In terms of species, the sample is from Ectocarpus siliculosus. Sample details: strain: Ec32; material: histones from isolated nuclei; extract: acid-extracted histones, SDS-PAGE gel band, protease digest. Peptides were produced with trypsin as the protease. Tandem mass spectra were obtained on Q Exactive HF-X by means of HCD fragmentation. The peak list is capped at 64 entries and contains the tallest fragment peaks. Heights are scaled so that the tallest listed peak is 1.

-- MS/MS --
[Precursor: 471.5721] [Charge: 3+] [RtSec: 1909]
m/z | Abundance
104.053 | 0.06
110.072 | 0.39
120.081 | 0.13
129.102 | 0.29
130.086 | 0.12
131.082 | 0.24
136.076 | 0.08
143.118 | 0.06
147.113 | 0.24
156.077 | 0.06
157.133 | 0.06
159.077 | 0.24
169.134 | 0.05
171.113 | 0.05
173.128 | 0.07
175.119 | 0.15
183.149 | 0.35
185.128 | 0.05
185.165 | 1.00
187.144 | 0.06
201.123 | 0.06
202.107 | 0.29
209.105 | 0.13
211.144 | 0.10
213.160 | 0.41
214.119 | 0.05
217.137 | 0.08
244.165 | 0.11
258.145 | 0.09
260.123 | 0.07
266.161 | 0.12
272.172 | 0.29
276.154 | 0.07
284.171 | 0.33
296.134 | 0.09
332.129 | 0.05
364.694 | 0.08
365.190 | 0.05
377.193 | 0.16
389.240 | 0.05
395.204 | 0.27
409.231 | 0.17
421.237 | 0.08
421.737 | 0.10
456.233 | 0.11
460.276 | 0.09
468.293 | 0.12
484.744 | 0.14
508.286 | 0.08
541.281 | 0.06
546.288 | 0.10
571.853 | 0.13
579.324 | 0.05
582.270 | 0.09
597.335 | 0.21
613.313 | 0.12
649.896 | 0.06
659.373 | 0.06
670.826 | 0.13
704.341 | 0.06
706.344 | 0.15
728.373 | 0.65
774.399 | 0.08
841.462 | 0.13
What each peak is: imm. H (110.072), y(1)-H2O (129.102), y(1)-NH3 (130.086), y(1) (147.113), b(2) (209.105), y(2)-H2O (258.145), y(2) (276.154), b(3) (296.134), b(4)-H2O (377.193), y(3) (389.240), b(4) (395.204), y(4) (460.276), b(5) (508.286), y(6) (704.341)
Call: HASVLSNDEALEK (prob. 0.99)
Mods: none
Elemental formula: C59H97N17O23
Cleavages seen: 9 of 12
From protein: Cytosol aminopeptidase domain-containing protein (Esi_0000_0602, D8LBR4)
Neutral mass: 1411.694 Da
Likely co-fragmented peptide: VLMEAIHK [z=2] - b(2) (213.160), y(2) (284.171), y(4) (468.293), y(5) (597.335), y(6) (728.373), y(7) (841.462)